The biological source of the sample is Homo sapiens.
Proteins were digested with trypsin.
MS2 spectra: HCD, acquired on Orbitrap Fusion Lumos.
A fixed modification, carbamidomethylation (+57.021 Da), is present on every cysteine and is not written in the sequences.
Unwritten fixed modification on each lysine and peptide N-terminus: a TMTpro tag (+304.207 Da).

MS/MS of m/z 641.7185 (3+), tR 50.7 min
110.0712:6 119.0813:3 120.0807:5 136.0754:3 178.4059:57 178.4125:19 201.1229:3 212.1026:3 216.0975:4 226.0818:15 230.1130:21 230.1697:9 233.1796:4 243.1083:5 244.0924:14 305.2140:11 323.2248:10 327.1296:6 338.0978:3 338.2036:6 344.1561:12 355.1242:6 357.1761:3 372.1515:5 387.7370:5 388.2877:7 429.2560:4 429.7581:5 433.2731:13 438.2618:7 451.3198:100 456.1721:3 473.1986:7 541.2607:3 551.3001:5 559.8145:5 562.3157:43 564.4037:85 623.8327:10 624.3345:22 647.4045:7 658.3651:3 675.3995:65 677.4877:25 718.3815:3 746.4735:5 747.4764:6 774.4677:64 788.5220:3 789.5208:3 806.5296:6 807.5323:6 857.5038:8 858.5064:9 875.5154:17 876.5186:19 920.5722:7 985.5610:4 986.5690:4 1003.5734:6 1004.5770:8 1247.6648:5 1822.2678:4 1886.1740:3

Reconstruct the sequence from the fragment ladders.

Taking the precursor at m/z 641.7185 with its charge of 3+, we get a neutral mass of 1922.134 Da.

y series (read from the C-terminus; start 19.018, water plus a proton):
y1 451.3198: +432.3020 = K(+304.21)
y2 564.4037: +113.0839 = L/I
y3 677.4877: +113.0840 = L/I
y4 806.5296: +129.0419 = E
y5 920.5722: +114.0426 = N
The whole peptide (MH+) lies 1002.57 above the last y ion, matching an open gap

b ions: N-terminus first, starting mass one proton (1.007):
b1 433.2731: +432.2658 = Q with the terminal +304.21
b2 562.3157: +129.0426 = E
b3 675.3995: +113.0838 = L/I
b4 774.4677: +99.0682 = V
b5 875.5154: +101.0477 = T
b6 1003.5734: +128.0580 = Q

Result: QELVTQNELLK, 1922.133 Da (calculated). These steps cannot tell L from I.

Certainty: confident
Marked peaks: {"int. VT": 201.1229, "int. TQ-H2O": 212.1026, "int. NE-CO": 216.0975, "int. NE-H2O": 226.0818, "int. TQ": 230.1130, "int. QN": 243.1083, "int. NE": 244.0924, "tag ion": 305.2140, "int. TQN": 344.1561, "int. NEL": 357.1761, "int. QNE": 372.1515, "b1": 433.2731, "y1": 451.3198, "int. TQNE": 473.1986, "b2": 562.3157, "y2": 564.4037, "a3": 647.4045, "b3": 675.3995, "y3": 677.4877, "a4": 746.4735, "b4": 774.4677, "y4-H2O": 788.5220, "y4": 806.5296, "b5-H2O": 857.5038, "b5": 875.5154, "b5 isotope": 876.5186, "y5": 920.5722, "b6-H2O": 985.5610, "b6-H2O isotope": 986.5690, "b6": 1003.5734}